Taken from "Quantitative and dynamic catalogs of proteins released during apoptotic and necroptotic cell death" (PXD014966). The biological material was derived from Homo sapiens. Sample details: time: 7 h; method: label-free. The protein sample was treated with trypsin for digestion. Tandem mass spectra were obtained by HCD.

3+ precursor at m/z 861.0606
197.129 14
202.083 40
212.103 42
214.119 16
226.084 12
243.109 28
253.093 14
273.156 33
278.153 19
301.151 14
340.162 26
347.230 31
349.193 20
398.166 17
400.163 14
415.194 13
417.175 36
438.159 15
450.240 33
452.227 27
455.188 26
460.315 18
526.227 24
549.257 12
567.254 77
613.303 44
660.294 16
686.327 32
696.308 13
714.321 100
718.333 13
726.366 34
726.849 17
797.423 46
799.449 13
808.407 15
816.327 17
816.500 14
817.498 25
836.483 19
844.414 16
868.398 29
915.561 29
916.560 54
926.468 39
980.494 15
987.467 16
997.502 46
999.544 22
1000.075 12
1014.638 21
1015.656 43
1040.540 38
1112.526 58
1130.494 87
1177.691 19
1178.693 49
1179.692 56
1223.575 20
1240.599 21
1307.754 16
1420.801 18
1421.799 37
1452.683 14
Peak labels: 278.15 (y2 +MK) | 349.19 (y3 +A) | 450.24 (y4 +T) | 613.30 (y5 +Y) | 797.42 (y7 +AL) | 926.47 (y8 +E) | 997.50 (y9 +A) | 1112.53 (y10 +D) | 1240.60 (y11 +Q) | 202.08 (b2 +[+57.0215]-GS) | 452.23 (b4 +IH) | 567.25 (b5 +D) | 714.32 (b6 +F) | 868.40 (b8 +PG) | 1130.49 (b10 +FD) | 1223.58 (y11-17) | 696.31 (b6-18) | 686.33 (a6) | 212.10 (internal PN) | 243.11 (internal NQ) | 253.09 (internal HD) | 340.16 (internal PNQ) | 400.16 (internal HDF) | 417.18 (internal DFPG) | 455.19 (internal DPNQ) | 526.23 (internal PNQDA)
Peptide: [+57.0215]-GSIHDFPGFDPNQDAEALYTAMK (likely, 65%); or GSIH[+57.0215]DFPGFDPNQDAEALYTAMK (long shot, 5%)
Too few site-determining ions to place the modification firmly.